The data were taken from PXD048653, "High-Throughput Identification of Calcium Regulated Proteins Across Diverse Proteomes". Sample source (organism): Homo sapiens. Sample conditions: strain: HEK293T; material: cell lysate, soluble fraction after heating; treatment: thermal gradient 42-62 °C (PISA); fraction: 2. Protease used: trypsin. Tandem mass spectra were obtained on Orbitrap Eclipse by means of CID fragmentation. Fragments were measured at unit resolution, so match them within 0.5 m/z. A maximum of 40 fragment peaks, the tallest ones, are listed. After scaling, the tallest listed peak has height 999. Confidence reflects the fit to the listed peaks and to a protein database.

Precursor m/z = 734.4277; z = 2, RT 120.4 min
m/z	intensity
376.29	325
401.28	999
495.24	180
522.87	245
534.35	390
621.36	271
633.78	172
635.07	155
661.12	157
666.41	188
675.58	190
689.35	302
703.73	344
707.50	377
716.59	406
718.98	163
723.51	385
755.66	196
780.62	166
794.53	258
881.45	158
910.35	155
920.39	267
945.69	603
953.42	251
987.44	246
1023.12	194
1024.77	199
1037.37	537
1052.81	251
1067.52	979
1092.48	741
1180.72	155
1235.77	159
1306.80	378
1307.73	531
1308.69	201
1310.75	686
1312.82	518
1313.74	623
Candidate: [TMTpro]-AFSLASADLLR
Probability correct: 99%
Competing matches: none
Modifications: a TMTpro tag on the N-terminus
Precursor mass error: -0.6 ppm
Intensity explained: 35%
Backbone bonds with an ion: 7 of 10
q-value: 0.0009
Peak annotations: y3 = 401.28 | b8 = 1067.52 | y10 = 1092.48 | y9 = 945.69 | b4 = 723.51 | b1 = 376.29 | b5 = 794.53 | a2 = 495.24 | b6 = 881.45 | b9 = 1180.72